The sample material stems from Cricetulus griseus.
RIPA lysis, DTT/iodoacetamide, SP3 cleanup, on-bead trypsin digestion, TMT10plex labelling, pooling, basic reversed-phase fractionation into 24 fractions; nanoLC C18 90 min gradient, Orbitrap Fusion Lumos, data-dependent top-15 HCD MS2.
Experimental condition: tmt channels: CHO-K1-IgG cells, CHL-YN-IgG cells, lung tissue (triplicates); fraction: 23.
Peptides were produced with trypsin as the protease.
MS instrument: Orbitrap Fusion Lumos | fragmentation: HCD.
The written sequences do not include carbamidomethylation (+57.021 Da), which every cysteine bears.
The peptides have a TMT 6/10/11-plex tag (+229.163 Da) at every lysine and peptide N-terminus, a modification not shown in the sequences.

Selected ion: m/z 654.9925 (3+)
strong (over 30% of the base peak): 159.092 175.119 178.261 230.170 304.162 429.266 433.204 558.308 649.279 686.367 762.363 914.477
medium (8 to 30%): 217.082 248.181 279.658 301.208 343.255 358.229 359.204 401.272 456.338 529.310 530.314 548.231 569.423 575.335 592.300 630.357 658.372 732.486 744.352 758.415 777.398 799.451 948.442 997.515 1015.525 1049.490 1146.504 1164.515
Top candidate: AGAEQLDTWLTDEER [99%]
Elemental formula: C81[13C]4H132N21[15N]O31; Precursor error: +1.2 ppm; Matched intensity: 81%; Bonds covered: 14 of 14; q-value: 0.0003; Observed mass: 1961.956 Da; Order not fixed by the main ion series: none
Marked peaks: Imm-W at 159.092, y1 at 175.119, int(DT) at 217.082, intact tag at 230.170, b1 at 301.208, y2 at 304.162, b2 at 358.229, a3 at 401.272, b3 at 429.266, y3 at 433.204, a4 at 530.314, y4 at 548.231, b4 at 558.308, y5 at 649.279, a5 at 658.372, b5 at 686.367, y6-H2O at 744.352, y6 at 762.363, b6 at 799.451, b7 at 914.477, y7 at 948.442, b8-H2O at 997.515, b8 at 1015.525, y8 at 1049.490, y9-H2O at 1146.504, y9 at 1164.515